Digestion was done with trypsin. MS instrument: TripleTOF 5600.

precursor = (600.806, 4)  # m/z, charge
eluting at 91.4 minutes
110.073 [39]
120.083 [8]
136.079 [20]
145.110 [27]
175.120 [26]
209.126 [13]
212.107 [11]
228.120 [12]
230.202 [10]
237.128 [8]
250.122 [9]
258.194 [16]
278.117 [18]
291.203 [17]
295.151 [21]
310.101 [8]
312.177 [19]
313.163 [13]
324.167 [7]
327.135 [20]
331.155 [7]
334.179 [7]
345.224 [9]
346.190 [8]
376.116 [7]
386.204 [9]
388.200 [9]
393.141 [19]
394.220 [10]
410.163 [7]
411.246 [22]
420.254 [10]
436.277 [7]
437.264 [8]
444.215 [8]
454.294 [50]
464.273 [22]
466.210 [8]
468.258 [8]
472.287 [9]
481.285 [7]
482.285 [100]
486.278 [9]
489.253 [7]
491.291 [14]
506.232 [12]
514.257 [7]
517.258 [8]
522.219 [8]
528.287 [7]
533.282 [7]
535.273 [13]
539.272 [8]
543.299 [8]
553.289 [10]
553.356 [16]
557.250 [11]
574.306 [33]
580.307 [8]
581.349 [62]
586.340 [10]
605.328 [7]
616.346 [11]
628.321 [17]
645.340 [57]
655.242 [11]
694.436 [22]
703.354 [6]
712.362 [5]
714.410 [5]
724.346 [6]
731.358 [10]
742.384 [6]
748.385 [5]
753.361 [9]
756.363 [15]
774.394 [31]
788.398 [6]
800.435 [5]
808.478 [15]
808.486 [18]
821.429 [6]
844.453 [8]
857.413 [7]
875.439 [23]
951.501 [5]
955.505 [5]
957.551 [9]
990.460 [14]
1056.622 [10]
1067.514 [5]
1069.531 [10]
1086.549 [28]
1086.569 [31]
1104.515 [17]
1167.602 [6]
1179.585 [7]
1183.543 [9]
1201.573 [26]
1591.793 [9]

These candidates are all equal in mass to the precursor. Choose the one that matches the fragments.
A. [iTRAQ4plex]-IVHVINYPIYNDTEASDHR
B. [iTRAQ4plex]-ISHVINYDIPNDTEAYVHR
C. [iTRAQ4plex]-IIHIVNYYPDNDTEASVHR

B - [iTRAQ4plex]-ISHVINYDIPNDTEAYVHR.

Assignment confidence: 0.99
Peak labels: y1 +R 175.120, y2 +H 312.177, y3 +V 411.246, y4 +Y 574.306, y5 +A 645.340, y6 +E 774.394, y7 +T 875.439, y8 +D 990.460, y9 +N 1104.515, y10 +P 1201.573, b1 +[iTRAQ4plex]-I 258.194, b2 +S 345.224, b3 +H 482.285, b4 +V 581.349, b5 +I 694.436, b6 +N 808.478, b7++ +Y 486.278, b8 +D 1086.569, y2-NH3 295.151, y3-NH3 394.220, y5-NH3 628.321, y7-H2O 857.413, y10-H2O 1183.543, b3-H2O 464.273, b8-NH3 1069.531, b8-NH3++ 535.273, a1 230.202, a3 454.294, a4 553.356, SHV internal 324.167, NYD internal 393.141, H immonium 110.073, tag ion 145.110